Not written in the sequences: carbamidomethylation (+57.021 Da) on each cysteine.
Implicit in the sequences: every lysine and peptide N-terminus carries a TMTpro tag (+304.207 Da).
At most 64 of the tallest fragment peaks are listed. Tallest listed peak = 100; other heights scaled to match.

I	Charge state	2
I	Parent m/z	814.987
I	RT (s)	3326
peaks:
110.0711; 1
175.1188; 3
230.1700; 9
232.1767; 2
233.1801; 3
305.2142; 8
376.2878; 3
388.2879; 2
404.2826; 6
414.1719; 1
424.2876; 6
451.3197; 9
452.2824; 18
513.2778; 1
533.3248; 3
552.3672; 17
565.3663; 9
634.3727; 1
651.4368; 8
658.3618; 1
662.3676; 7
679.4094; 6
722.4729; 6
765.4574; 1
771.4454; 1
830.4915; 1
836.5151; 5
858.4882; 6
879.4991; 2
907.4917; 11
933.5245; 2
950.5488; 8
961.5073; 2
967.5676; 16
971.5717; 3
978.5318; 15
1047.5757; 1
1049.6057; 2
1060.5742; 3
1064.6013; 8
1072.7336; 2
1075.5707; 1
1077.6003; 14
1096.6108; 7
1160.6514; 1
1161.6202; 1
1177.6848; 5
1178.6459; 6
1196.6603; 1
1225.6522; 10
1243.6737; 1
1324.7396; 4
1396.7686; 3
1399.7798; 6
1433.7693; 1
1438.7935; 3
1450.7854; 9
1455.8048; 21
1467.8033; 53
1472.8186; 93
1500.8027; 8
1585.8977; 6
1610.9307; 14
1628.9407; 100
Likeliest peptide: FINNNAVTK
Est. probability: 0.99
Formula: C61[13C]14H123N15[15N]4O20 | Monoisotopic mass: 1627.9543 Da | Share of listed intensity explained: 28% | From protein: Cullin-1 (Cul1, A0A8I5Y0H0) | Protein positions: 402-410
Assignments:
m/z 452.2824: b1
m/z 552.3672: y2
m/z 978.5318: b6
m/z 1077.6003: b7
m/z 907.4917: b5
m/z 451.3197: y1
m/z 565.3663: b2
m/z 305.2142: cleaved tag
m/z 1064.6013: y7
m/z 651.4368: y3
m/z 679.4094: b3
m/z 722.4729: y4
m/z 424.2876: a1
m/z 1178.6459: b8
m/z 1177.6848: y8
m/z 836.5151: y5
m/z 1060.5742: b7-NH3
m/z 961.5073: b6-NH3
m/z 879.4991: a5
m/z 1049.6057: a7
m/z 933.5245: y6-NH3
m/z 1047.5757: y7-NH3
m/z 414.1719: int(NNNA)
m/z 1161.6202: b8-NH3

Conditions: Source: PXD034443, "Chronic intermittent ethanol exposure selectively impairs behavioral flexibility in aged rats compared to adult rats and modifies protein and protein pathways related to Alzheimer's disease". Biological source: Rattus norvegicus. Sample details: material: hippocampus; time: young adult (8 weeks old at start); tmt mix: ethanol gavage and water gavage rats; fraction: 16. Cleaved with trypsin. MS instrument: Q Exactive HF.